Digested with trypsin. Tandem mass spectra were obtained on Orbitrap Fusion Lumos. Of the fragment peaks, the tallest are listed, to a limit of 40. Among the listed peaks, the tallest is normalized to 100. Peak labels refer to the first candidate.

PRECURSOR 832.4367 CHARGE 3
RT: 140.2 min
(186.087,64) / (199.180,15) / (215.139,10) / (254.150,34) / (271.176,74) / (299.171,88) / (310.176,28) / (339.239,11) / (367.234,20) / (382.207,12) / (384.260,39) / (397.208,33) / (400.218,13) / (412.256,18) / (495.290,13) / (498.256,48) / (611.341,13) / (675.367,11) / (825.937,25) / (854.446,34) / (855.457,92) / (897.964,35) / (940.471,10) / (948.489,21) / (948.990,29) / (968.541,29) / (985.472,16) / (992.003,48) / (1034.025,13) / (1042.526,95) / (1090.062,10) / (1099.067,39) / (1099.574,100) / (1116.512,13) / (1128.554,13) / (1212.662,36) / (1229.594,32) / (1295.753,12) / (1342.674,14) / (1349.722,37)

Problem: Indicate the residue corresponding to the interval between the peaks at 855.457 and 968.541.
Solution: gap=113.084; residue=leucine or isoleucine (L/I); residue mass=113.084

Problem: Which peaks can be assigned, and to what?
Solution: 310.18: y2+; 397.21: y3+; 498.26: y4+; 611.34: y5+; 855.46: y7+; 968.54: y8+; 1099.57: y9+; 1212.66: y10+; 1349.72: y11+; 675.37: y11++; 825.94: y14++; 854.45: y15++; 897.96: y16++; 948.49: y17++; 992.00: y18++; 1042.53: y19++; 1099.07: y20++; 186.09: b3+; 299.17: b4+; 412.26: b5+; 1034.03: y19-NH3++; 1090.06: y20-H2O++; 495.29: b6-H2O+; 1128.55: b13-H2O+; 271.18: a4+; 384.26: a5+; 215.14: LT internal; 948.99: y17++ isotope

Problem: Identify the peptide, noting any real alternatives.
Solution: GGALLTSTSGPGFHLMLPFITSYK
Chance of being right: 99%
Runners-up: none in contention

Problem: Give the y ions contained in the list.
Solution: y2, y3, y4, y5, y7, y8, y9, y10, y11, y14, y15, y16, y17, y18, y19 and y20.

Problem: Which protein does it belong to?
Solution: Erlin-2 (ERLIN2, O94905), residues 37 to 60.

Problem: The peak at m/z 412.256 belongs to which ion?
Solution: Assignment for m/z 412.256: b5+, i.e. the first 5 residues (GGALL), charge 1+.

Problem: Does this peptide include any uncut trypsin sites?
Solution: There are none.